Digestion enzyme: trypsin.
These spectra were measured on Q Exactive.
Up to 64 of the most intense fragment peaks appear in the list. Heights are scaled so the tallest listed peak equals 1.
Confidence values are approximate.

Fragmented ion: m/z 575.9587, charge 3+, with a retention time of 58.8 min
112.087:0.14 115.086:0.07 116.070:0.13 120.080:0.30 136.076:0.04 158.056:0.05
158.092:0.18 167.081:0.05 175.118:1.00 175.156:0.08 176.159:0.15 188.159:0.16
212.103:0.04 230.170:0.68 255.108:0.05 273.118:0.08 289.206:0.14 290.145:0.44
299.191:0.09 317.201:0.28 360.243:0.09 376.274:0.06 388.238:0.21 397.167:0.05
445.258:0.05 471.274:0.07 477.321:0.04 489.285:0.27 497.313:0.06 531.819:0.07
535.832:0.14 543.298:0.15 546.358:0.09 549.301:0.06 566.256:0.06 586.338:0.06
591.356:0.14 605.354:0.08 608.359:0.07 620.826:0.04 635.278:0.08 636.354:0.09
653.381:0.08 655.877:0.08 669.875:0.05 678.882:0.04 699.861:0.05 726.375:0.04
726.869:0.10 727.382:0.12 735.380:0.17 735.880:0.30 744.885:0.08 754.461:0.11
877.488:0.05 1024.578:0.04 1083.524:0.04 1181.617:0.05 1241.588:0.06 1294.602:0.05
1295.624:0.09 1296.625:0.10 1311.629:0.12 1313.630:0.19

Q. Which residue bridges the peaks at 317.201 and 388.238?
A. The peaks are 71.037 apart, matching alanine (A) with residue mass 71.037.

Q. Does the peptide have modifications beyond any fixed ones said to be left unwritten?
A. Yes, record a TMT 6/10/11-plex tag on the N-terminus, a TMT 6/10/11-plex tag on K5 and phosphorylation on S6.

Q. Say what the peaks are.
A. y1 (175.118) | y2 (290.145) | y4 (566.256) | b1 (317.201) | b2 (388.238) | b3 (489.285) | b4 (636.354) | b5++ (497.313) | y1-NH3 (158.092) | y2-NH3 (273.118) | y5-H3PO4 (635.278) | y8-H3PO4++ (620.826) | b3-H2O (471.274) | b6-H3PO4++ (531.819) | b7-H3PO4++ (605.354) | b8-H3PO4++ (669.875) | b9-H3PO4++ (727.382) | a1 (289.206) | a2 (360.243) | a4 (608.359) | prec-H3PO4+++ (543.298) | immonium R-NH3 (112.087) | immonium F (120.080) | whole tag (230.170)

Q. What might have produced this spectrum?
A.
1. (+229.16)-SATFK(+229.16)S(+79.97)FEDR (0.99)

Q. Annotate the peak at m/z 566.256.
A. For m/z 566.256, the assignment is y4: the last 4 residues (FEDR), charge 1+.